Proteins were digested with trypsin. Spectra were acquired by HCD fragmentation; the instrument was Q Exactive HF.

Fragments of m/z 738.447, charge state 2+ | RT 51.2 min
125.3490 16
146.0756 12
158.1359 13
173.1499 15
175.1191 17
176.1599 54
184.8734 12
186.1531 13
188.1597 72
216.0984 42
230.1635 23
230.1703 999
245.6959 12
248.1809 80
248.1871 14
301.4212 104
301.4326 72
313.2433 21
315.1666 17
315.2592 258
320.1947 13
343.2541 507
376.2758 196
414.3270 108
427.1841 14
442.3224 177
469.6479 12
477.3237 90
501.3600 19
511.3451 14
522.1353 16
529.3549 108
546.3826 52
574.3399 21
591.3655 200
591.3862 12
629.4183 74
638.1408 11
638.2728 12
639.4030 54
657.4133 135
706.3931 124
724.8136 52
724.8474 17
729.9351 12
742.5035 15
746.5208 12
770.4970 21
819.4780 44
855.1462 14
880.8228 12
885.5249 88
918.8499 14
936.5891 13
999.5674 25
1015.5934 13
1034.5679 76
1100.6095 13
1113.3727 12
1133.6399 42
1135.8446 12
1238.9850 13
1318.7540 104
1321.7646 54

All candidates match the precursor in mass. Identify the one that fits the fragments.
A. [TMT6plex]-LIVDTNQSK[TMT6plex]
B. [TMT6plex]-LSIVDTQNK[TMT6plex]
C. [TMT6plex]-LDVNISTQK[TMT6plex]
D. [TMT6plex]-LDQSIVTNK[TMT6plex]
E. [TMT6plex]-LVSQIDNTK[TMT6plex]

Candidate E, [TMT6plex]-LVSQIDNTK[TMT6plex].

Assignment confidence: very strong, 99%
What each peak is:
| m/z | ion |
|---|---|
| 230.1703 | cleaved tag |
| 343.2541 | b1+ |
| 315.2592 | a1+ |
| 591.3655 | y3+ |
| 376.2758 | y1+ |
| 442.3224 | b2+ |
| 657.4133 | b4+ |
| 706.3931 | y4+ |
| 529.3549 | b3+ |
| 414.3270 | a2+ |
| 477.3237 | y2+ |
| 885.5249 | b6+ |
| 1034.5679 | y7+ |
| 629.4183 | a4+ |
| 639.4030 | b4-H2O+ |
| 819.4780 | y5+ |
| 1133.6399 | y8+ |
| 216.0984 | internal-SQ |
| 999.5674 | b7+ |
| 770.4970 | b5+ |
| 574.3399 | y3-NH3+ |
| 501.3600 | a3+ |
| 315.1666 | internal-VSQ |
| 742.5035 | a5+ |
| 511.3451 | b3-H2O+ |
| 1100.6095 | b8+ |
| 729.9351 | precursor-NH3++ |